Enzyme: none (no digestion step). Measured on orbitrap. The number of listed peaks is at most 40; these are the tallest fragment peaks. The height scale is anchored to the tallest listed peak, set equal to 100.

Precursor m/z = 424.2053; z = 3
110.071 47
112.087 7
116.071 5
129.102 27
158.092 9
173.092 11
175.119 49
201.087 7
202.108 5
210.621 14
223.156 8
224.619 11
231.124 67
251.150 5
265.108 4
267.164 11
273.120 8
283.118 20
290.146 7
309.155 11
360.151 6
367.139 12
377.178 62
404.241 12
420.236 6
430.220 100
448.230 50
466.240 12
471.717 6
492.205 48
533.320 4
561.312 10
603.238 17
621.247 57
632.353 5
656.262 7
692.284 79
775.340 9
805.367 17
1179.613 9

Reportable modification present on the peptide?
No modifications to list.

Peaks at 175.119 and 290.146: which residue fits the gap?
A gap of 115.027 fits aspartate (D), residue mass 115.027.

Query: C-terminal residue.
Arginine (R)

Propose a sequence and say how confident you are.
EAKHIAEDSDR
P(correct): 99%

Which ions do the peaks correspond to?
175.12 y1 +R; 290.15 y2 +D; 377.18 y3 +S; 492.21 y4 +D; 621.25 y5 +E; 692.28 y6 +A; 805.37 y7 +I; 471.72 y8^2 +H; 201.09 b2 +EA; 466.24 b4 +KH; 158.09 y1-17; 273.12 y2-17; 360.15 y3-17; 603.24 y5-18; 448.23 b4-18; 224.62 b4-18^2; 561.31 b5-18; 632.35 b6-18; 173.09 a2; 223.16 internal HI-28; 251.15 internal HI; 110.07 imm H; 112.09 imm R-17

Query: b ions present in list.
b2 and b4.

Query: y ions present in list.
y1, y2, y3, y4, y5, y6, y7 and y8.

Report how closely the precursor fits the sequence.
m/z calculated: 424.2056. Resulting error: -0.7 ppm.

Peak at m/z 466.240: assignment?
What appears at m/z 466.240 is b4, namely the first 4 residues (EAKH), charge 1+.